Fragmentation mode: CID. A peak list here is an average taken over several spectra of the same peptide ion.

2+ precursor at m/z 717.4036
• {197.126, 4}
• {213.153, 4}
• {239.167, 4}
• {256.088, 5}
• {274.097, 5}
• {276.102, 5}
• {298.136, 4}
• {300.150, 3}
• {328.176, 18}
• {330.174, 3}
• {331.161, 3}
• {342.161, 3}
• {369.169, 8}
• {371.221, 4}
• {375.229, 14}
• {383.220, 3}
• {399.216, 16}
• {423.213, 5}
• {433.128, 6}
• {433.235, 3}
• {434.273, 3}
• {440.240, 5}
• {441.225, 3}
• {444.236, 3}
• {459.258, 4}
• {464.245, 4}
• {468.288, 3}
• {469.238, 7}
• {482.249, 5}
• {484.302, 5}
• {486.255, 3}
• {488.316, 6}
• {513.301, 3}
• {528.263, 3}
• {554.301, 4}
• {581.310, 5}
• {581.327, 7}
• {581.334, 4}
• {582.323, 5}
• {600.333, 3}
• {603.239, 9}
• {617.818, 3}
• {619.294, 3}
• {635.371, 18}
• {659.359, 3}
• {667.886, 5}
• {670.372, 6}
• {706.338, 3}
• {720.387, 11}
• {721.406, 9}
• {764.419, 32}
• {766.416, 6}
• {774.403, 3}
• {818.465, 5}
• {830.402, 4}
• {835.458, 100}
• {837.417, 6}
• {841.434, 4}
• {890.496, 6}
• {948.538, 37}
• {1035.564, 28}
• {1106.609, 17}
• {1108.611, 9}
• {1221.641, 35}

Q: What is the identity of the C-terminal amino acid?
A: Arginine [R].

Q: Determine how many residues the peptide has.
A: 13 amino acid residues.

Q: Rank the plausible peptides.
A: VLDASIAEFISLR 99%

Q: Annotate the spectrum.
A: 375.229 (y3) | 488.316 (y4) | 635.371 (y5) | 764.419 (y6) | 835.458 (y7) | 948.538 (y8) | 1035.564 (y9) | 1106.609 (y10) | 1221.641 (y11) | 667.886 (y12++) | 213.153 (b2) | 328.176 (b3) | 399.216 (b4) | 486.255 (b5) | 670.372 (b7) | 659.359 (y12-NH3++) | 581.327 (b6-H2O) | 371.221 (a4) | 256.088 (int. DAS-H2O) | 274.097 (int. DAS) | 300.150 (int. LDA) | 582.323 (b6-H2O M+1)

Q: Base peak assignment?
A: The m/z 835.458 peak is y7, meaning the last 7 residues (AEFISLR), charge 1+.

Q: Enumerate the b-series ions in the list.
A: b2, b3, b4, b5 and b7.